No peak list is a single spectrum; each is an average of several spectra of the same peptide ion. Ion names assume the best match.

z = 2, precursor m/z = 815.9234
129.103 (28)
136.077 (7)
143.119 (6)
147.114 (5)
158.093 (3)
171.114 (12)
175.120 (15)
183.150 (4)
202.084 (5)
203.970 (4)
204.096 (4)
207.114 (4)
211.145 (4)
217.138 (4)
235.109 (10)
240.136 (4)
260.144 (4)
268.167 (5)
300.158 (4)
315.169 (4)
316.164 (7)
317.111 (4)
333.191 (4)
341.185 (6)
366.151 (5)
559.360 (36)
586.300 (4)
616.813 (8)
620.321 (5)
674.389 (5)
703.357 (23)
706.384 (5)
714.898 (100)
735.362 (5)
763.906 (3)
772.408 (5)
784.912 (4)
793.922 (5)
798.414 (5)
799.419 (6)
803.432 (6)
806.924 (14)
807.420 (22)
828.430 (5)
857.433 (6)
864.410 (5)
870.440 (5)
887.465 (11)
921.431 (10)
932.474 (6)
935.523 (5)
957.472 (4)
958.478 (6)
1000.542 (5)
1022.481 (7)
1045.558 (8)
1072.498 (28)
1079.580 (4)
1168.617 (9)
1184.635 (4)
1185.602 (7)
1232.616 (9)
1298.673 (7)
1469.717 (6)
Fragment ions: y1 +R = 175.120, y3 +GT = 333.191, y5 +LL = 559.360, y6 +D = 674.389, y7 +E = 803.432, y8 +E = 932.474, y9 +I = 1045.558, y12 2+ +NIR = 714.898, y13 2+ +N[Deamidated] = 772.408, b3 +SN[Deamidated]N = 317.111, b5 +IR = 586.300, b7 +IE = 828.430, b8 +E = 957.472, b9 +D = 1072.498, b11 +LL = 1298.673, y1-NH3 = 158.093, y3-NH3 = 316.164, y10-NH3 = 1184.635, y12-NH3 2+ = 706.384, y13-NH3 2+ = 763.906, prec-H2O 2+ = 806.924, prec-NH3 2+ = 807.420, int LG-CO = 143.119, int LG = 171.114
Match: SN[Deamidated]NIRIEEDLLGTR
Match confidence: 0.90
Other contenders: SNN[Deamidated]IRIEEDLLGTR - 0.10
These differ only in where the modification sits.
PTMs: deamidation on N2 | Share of listed intensity explained: 54% | Bond coverage: 10 of 13 | From protein: Aspartate ammonia-lyase (aspA, P0AC38) | Position in protein: 2-15 | Species: Escherichia coli | Stretches of unproven order: I4-R5, G12-T13

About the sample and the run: The sample originates from Escherichia coli. The peptide ions were fragmented by HCD.